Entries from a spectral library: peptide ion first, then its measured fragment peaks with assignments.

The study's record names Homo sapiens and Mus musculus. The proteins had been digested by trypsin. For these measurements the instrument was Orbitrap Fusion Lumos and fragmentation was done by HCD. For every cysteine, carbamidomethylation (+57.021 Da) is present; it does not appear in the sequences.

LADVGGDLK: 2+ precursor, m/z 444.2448
mz[219.150]=1000
mz[484.758]=620
mz[484.257]=503
mz[703.364]=411 y7
mz[870.452]=305
mz[185.092]=264
mz[774.401]=260 y8
mz[147.113]=219 y1
mz[218.151]=206
mz[157.134]=192 a2
mz[489.268]=183 y5
mz[483.755]=163
mz[588.337]=151 y6
mz[869.449]=132
mz[247.145]=130
mz[260.198]=127 y2
mz[655.362]=122
mz[185.129]=116 b2
mz[435.730]=115 precursor-NH3++
mz[783.420]=110
mz[542.272]=106
mz[474.271]=100
mz[300.156]=100 b3
mz[539.332]=100
mz[341.231]=87
mz[187.108]=82
mz[654.359]=80
mz[750.362]=79
mz[475.750]=79
mz[213.087]=78
mz[473.274]=78
mz[402.272]=75
mz[637.278]=72
mz[541.770]=68
mz[821.400]=67
mz[157.097]=65
mz[331.235]=65
mz[766.398]=58
mz[215.103]=58
mz[653.309]=57
mz[472.272]=56
mz[782.417]=56
mz[636.276]=55
mz[724.347]=51
mz[539.223]=51
mz[428.179]=49
mz[324.131]=48
mz[435.229]=48
mz[300.120]=44
mz[752.305]=43
mz[765.402]=40
mz[200.140]=40
mz[282.109]=40
mz[533.265]=40
mz[866.392]=39
mz[749.361]=39
mz[595.366]=39
mz[169.097]=38
mz[652.307]=38
mz[853.437]=38
mz[865.390]=38
mz[852.439]=38
mz[513.960]=35
mz[820.396]=33
mz[566.240]=33
mz[475.248]=33
mz[362.172]=33
mz[427.226]=33
mz[503.748]=33
mz[209.104]=31
mz[723.348]=31
mz[426.725]=30
mz[319.144]=30
mz[880.436]=29
mz[167.082]=29
mz[503.247]=28
mz[675.369]=27
mz[292.166]=27
mz[565.237]=27
mz[514.294]=27
mz[318.641]=26
mz[195.077]=26
mz[437.216]=25
mz[440.722]=25
mz[594.363]=25
mz[751.301]=24
mz[532.764]=24
mz[508.253]=24
mz[313.236]=23
mz[253.094]=23
mz[383.703]=23
mz[468.185]=23
mz[375.685]=22
mz[681.268]=22
mz[432.247]=22 y4
mz[566.283]=21
mz[295.141]=21
mz[474.749]=20
mz[759.431]=20
mz[856.484]=20
Match probability: 99%

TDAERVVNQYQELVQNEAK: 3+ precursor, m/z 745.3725
mz[1013.501]=1000 b9
mz[930.489]=839 y8
mz[688.363]=699 y6
mz[771.400]=616 b7
mz[1058.548]=588 y9
mz[801.446]=559 y7
mz[589.294]=431 y5
mz[885.443]=404 b8
mz[829.477]=393
mz[727.363]=389
mz[1176.565]=368 b10
mz[992.540]=363
mz[1041.522]=353 y9-NH3
mz[507.255]=333 b9++
mz[273.120]=322
mz[544.298]=311
mz[178.277]=263
mz[217.082]=224 b2
mz[1221.610]=220 y10
mz[461.236]=219 y4
mz[608.849]=213
mz[742.446]=212
mz[572.269]=210 y5-NH3
mz[672.332]=207 b6
mz[147.113]=175 y1
mz[451.739]=174
mz[717.338]=168 b12++
mz[985.506]=167 a9
mz[386.204]=166 b7++
mz[148.003]=158
mz[598.393]=149
mz[497.236]=146
mz[588.786]=142 b10++
mz[645.181]=141
mz[660.300]=140
mz[1433.664]=139 b12
mz[292.130]=139 QY internal
mz[638.295]=139
mz[573.265]=134 b5
mz[606.992]=134
mz[243.109]=132 NQ internal
mz[147.992]=131
mz[1010.018]=129 y17++ 13C
mz[912.475]=126 y8-H2O
mz[380.193]=125
mz[684.357]=124
mz[652.815]=119 b11++
mz[218.150]=119 y2
mz[596.268]=117
mz[989.565]=117
mz[608.346]=113
mz[566.275]=108
mz[398.204]=108
mz[258.109]=107 QE internal
mz[215.139]=101
mz[244.093]=100 NE internal
mz[868.408]=98 b8-NH3
mz[571.284]=97 y5-H2O
mz[741.425]=96
mz[1304.628]=96 b11
mz[413.203]=93
mz[421.173]=93 YQE internal
mz[147.984]=92
mz[312.156]=91
mz[481.241]=89
mz[520.773]=87 y9-H2O++
mz[787.411]=86
mz[186.087]=86
mz[197.129]=85
mz[624.297]=83
mz[1009.518]=83 y17++
mz[148.012]=83
mz[580.275]=82 b10-NH3++
mz[189.087]=81 a2
mz[685.425]=79
mz[574.792]=79
mz[444.210]=78 y4-NH3
mz[708.824]=77 b12-NH3++
mz[1023.522]=76
mz[426.198]=76
mz[443.226]=76 b8++
mz[669.367]=75
mz[260.197]=75
mz[996.475]=75 b9-NH3
mz[281.124]=74
mz[1148.572]=74 a10
mz[159.092]=73
mz[171.077]=72
mz[351.167]=71
mz[226.082]=71 NE-H2O internal
mz[181.097]=70
mz[734.429]=69
mz[629.287]=66
mz[284.161]=65
mz[597.300]=65
mz[298.177]=64
mz[1040.537]=63 y9-H2O
mz[348.177]=63
mz[326.172]=62
mz[307.144]=61
Match probability: 99%

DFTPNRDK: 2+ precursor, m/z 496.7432
mz[629.335]=1000 y5
mz[235.108]=685 a2
mz[730.383]=402 y6
mz[263.103]=334 b2
mz[178.278]=194
mz[365.695]=169 y6++
mz[315.172]=101 y5++
mz[364.150]=92 b3
mz[501.241]=86
mz[318.144]=81
mz[356.690]=78 y6-H2O++
mz[487.739]=66 precursor-H2O++
mz[532.283]=59 y4
mz[147.113]=52 y1
mz[612.309]=51 y5-NH3
mz[611.324]=40 y5-H2O
mz[686.356]=32
mz[846.368]=30 b7
mz[864.381]=30
mz[452.209]=26
mz[346.140]=24 b3-H2O
mz[683.435]=24
mz[221.128]=24
mz[975.979]=23
mz[474.730]=23
mz[156.077]=23
mz[175.071]=22
mz[584.278]=21
mz[234.144]=21
mz[157.133]=21
mz[585.174]=20
mz[189.724]=19
mz[178.271]=18
mz[174.710]=16
mz[189.223]=16
mz[149.723]=15
mz[143.245]=14
Match probability: 98%